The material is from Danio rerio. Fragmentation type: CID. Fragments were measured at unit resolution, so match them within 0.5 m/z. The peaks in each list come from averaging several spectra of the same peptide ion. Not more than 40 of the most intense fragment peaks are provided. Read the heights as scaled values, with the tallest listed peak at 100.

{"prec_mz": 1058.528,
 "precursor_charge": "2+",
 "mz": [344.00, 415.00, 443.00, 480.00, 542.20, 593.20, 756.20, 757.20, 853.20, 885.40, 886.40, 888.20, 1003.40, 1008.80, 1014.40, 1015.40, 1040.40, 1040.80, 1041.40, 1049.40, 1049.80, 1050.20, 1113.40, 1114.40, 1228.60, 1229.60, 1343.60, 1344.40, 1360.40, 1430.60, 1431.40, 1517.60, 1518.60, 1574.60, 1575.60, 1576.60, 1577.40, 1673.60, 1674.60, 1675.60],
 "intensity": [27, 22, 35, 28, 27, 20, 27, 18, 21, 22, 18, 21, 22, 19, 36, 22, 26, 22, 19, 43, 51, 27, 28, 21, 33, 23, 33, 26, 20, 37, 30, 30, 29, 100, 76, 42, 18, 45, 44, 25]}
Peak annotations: y4 = 480.00, y5 = 593.20, y6 = 756.20, y7 = 885.40, y8 = 1014.40, y9 = 1113.40, y10 = 1228.60, y11 = 1343.60, y12 = 1430.60, y13 = 1517.60, y14 = 1574.60, y15 = 1673.60, y18²⁺ = 1008.80, b3 = 344.00, b4 = 443.00, b5 = 542.20, b9 = 888.20, b10 = 1003.40, b13 = 1360.40, a4 = 415.00, prec-H2O²⁺ = 1049.80, y8 isotope = 1015.40, y9 isotope = 1114.40, y10 isotope = 1229.60, y11 isotope = 1344.40, y12 isotope = 1431.40, y13 isotope = 1518.60, y14 isotope = 1575.60, y15 isotope = 1674.60
Likeliest peptide: VPFVVGSSDDVEEYLSFVK, probability 0.99
Calculated monoisotopic mass: 2115.0412 Da; Bonds covered: 14 of 18